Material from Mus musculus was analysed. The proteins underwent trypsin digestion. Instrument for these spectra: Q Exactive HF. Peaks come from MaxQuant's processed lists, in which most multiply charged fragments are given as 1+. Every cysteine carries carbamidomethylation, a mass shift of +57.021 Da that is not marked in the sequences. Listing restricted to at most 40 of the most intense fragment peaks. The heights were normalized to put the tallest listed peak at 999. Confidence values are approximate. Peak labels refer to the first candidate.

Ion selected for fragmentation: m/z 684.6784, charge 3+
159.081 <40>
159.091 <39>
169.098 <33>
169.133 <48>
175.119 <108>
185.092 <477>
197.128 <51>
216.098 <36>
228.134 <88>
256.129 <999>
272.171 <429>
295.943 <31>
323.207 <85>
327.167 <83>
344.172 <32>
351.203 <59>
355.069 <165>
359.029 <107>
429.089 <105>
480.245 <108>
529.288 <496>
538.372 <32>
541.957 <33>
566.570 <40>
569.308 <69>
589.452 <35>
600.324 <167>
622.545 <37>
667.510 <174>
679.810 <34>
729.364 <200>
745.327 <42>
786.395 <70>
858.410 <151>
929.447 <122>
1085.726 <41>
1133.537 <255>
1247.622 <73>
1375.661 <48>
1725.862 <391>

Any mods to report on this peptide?
Yes, specifically acetylation on the N-terminus.

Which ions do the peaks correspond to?
175.119 y1 +R; 529.288 y4 +PAW; 600.324 y5 +A; 729.364 y6 +E; 858.410 y7 +E; 929.447 y8 +A; 1133.537 y10 +GF; 1375.661 y12 +EL; 786.395 y14++ +PV; 1725.862 y16 +PG; 185.092 b2 +(+42.01)-AA; 256.129 b3 +A; 327.167 b4 +A; 344.172 y2-NH3; 228.134 a3; 169.098 internal AP; 169.133 internal PV-CO; 197.128 internal PV; 351.203 internal PGPV; 480.245 internal PGPVE; 159.091 W immonium

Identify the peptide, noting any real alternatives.
(+42.01)-AAAAPGPVELGFAEEAPAWR, almost certain